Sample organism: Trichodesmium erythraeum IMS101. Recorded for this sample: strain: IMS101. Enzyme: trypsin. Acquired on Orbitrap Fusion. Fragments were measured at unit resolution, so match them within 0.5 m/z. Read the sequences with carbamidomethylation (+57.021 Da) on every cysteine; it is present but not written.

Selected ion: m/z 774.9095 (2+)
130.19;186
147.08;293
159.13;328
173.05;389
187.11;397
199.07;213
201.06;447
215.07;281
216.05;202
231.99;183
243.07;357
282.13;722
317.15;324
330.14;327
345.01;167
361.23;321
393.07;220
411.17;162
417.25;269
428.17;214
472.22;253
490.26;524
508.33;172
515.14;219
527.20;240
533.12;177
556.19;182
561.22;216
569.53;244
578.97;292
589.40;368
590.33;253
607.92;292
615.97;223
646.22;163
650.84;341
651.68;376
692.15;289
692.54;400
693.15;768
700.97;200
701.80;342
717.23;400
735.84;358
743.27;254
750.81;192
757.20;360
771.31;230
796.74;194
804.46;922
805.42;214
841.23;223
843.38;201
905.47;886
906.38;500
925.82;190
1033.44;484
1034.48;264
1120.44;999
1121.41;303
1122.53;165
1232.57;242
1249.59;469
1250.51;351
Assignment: VSLESQTSQVETLK - 99%
Mods: none
Monoisotopic mass: 1547.8043 Da
Precursor mass error: +0.1 ppm
Share of listed intensity explained: 44%
Cleavages seen: 10 of 13
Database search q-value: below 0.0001
Residues the ladder does not order: V1-S2, S8-Q9, T12-L13
Fragment annotation:
y1: 147.08
a2: 159.13
b2: 187.11
b3-H2O: 282.13
y3: 361.23
b4-H2O: 411.17
y4-H2O: 472.22
y4: 490.26
y10^2+: 561.22
y5: 589.40
y7: 804.46
y7 isotope: 805.42
y8: 905.47
y8 isotope: 906.38
y9: 1033.44
y9 isotope: 1034.48
y10: 1120.44
y10 isotope: 1121.41
y11-NH3: 1232.57
y11: 1249.59
y11 isotope: 1250.51